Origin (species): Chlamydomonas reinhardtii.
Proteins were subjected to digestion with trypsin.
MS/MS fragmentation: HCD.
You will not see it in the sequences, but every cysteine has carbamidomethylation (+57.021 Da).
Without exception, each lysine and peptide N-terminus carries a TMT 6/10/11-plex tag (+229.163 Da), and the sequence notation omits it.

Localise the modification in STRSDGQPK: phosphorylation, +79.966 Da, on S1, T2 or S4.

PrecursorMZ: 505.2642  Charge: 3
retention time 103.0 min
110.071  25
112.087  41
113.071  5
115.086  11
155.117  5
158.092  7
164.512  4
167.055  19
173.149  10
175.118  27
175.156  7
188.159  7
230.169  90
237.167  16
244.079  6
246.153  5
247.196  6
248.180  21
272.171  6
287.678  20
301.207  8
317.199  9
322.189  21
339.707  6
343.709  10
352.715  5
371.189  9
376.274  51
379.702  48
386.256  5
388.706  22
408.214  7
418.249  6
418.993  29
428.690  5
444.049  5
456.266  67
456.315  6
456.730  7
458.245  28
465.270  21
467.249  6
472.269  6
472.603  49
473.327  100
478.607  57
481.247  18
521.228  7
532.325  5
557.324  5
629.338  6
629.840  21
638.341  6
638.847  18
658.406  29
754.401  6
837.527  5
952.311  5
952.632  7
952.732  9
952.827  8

Localization to S4 is in line with b3++ at 287.678 and b2 at 418.249; localization to T2 is not. Looking at b3++ at 287.678, b1 at 317.199 and b2 at 418.249, the match is with S4, not with S1. The position is S4, as in STRS(+79.97)DGQPK.

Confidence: high
Ions assigned: 376.274 y1 | 473.327 y2 | 237.167 y2++ | 658.406 y4 | 317.199 b1 | 418.249 b2 | 287.678 b3++ | 428.690 b5++ | 521.228 b7++ | 557.324 b3-NH3 | 322.189 b4-H3PO4++ | 379.702 b5-H3PO4++ | 408.214 b6-H3PO4++ | 472.603 prec-H3PO4+++ | 112.087 R-NH3 immonium | 230.169 intact tag